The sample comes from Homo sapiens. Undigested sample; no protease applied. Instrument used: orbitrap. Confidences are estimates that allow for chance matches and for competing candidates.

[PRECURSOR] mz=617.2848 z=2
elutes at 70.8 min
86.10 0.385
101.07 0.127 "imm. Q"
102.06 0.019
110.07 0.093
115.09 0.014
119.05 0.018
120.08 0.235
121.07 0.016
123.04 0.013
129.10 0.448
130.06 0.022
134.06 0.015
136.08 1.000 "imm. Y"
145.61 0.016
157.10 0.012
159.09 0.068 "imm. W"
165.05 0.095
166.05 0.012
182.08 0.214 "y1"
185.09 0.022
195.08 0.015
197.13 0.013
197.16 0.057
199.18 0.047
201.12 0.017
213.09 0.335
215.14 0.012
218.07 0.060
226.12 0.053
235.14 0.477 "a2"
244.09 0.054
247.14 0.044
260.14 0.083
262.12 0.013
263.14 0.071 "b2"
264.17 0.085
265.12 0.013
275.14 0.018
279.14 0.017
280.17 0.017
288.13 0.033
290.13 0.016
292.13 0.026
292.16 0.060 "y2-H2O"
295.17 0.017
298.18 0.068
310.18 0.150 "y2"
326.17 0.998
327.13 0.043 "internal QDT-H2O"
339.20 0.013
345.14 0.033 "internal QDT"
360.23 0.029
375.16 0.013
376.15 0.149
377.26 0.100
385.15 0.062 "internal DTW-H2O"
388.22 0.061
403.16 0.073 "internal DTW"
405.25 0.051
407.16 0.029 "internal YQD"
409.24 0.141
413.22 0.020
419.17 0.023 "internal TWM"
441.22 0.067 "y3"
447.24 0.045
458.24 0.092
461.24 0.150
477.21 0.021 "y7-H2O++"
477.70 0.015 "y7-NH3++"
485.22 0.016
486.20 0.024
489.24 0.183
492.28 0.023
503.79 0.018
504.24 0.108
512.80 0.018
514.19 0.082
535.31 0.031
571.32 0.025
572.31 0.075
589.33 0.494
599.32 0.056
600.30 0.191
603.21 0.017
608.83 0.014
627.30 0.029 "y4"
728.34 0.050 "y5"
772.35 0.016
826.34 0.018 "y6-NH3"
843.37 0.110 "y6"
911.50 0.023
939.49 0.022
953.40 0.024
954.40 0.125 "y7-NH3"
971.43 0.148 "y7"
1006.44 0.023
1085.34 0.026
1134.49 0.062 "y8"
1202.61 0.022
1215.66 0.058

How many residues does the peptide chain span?
Number of residues: 9.

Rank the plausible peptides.
VYQDTWMKY
Estimated confidence: 0.99
Could also be: none

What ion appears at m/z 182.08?
m/z 182.08 corresponds to y1, i.e. the last residue (Y), charge 1+.

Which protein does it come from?
Endoplasmic reticulum-Golgi intermediate compartment protein 2 (ERGIC2, Q96RQ1), residues 54 to 62.

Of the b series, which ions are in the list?
b2.